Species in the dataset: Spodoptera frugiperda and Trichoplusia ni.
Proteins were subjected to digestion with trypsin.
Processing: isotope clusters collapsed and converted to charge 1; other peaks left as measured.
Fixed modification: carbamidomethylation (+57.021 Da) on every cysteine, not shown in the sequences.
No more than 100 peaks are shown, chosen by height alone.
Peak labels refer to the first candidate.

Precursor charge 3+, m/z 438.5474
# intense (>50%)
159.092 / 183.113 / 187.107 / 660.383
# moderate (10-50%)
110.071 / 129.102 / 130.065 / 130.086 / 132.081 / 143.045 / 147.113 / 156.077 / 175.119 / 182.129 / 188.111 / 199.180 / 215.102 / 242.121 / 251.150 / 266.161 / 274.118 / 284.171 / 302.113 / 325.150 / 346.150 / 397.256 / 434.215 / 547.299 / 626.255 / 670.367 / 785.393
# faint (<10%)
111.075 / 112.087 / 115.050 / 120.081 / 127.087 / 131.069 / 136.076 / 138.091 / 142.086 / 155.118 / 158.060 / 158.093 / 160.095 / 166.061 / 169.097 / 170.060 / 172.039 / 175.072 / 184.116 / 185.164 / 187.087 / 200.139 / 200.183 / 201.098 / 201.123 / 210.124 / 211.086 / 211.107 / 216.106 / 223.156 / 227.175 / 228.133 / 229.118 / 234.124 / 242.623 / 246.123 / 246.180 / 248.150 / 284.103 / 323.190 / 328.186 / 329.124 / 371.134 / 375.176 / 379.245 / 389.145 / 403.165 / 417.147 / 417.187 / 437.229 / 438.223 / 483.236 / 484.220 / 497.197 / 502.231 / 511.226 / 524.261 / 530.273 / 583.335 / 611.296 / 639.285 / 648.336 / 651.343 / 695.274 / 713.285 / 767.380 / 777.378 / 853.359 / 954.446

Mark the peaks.
y1 +K: 147.113
y2 +H: 284.171
y3 +L: 397.256
y4 +W: 583.335
y5 +S: 670.367
y6 +D: 785.393
b2 +QV: 228.133
y1-H2O: 129.102
y1-NH3: 130.086
y2-H2O: 266.161
y3-H2O: 379.245
y6-H2O: 767.380
y7-NH3: 954.446
b2-H2O: 210.124
b2-NH3: 211.107
b3-H2O: 325.150
b4-H2O: 511.226
b5-H2O: 626.255
b6-H2O: 713.285
a2: 200.139
internal-WDS-H2O: 371.134
internal-WDS: 389.145
internal-WLH: 437.229
internal-DSWL: 502.231
internal-SWLH: 524.261
imm H: 110.071
imm W: 159.092
imm H isotope: 111.075
imm W isotope: 160.095

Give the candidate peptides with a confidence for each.
QVDWDSWLHK
Certainty: 99%